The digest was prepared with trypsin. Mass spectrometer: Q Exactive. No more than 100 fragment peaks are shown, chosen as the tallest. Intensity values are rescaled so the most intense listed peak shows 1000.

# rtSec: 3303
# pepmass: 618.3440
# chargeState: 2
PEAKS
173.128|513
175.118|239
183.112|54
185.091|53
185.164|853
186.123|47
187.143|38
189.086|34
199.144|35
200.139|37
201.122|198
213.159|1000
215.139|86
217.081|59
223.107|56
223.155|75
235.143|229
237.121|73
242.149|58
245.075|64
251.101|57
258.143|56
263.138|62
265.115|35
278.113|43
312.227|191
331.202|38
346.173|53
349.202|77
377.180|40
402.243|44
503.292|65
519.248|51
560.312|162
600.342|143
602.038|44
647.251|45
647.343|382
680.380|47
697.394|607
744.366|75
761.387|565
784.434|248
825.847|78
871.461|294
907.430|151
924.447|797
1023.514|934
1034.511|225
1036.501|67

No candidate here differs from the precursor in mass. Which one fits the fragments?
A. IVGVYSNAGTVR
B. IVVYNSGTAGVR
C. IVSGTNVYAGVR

IVVYNSGTAGVR, labeled B. Matched fragment ions of the b and y series: 4 for A, 10 for B and 4 for C.

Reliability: very likely
Assignments: y1 at 175.118 | y4 at 402.243 | y5 at 503.292 | y6 at 560.312 | y7 at 647.343 | y8 at 761.387 | y9 at 924.447 | y10 at 1023.514 | b2 at 213.159 | b3 at 312.227 | y8-NH3 at 744.366 | y9-NH3 at 907.430 | a2 at 185.164 | internal-VV at 199.144 | internal-VY-CO at 235.143 | internal-VY at 263.138 | internal-YN at 278.113 | internal-VYN at 377.180